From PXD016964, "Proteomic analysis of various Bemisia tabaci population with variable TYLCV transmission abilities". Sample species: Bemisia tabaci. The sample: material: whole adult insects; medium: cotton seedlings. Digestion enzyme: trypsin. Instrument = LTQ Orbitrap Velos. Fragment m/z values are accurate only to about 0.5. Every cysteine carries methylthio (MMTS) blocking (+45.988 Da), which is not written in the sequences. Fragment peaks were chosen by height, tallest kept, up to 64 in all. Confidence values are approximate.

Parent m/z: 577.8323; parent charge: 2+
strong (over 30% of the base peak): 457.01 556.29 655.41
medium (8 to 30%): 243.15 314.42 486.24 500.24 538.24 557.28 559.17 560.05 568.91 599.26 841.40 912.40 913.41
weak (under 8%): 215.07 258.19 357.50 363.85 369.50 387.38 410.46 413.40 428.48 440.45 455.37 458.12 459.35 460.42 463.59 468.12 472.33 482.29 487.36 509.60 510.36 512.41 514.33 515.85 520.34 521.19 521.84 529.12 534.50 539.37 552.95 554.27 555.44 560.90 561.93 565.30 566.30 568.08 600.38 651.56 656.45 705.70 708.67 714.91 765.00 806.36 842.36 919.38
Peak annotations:
556.29	y5
655.41	y6 +V
841.40	y7 +W
912.40	y8 +A
457.01	y8^2
243.15	b2 +IE
500.24	b4 +AW
599.26	b5 +V
258.19	y2-17
538.24	y5-18
482.29	b4-18
215.07	a2
568.91	parent-18^2
557.28	y5+i
600.38	b5+i
656.45	y6+i
842.36	y7+i
913.41	y8+i
ID: IEAWVPPSKK, 99%
Mods: none; Precursor mass error: +0.4 ppm; Backbone bonds with an ion: 4 of 9; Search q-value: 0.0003; Observed mass: 1153.650 Da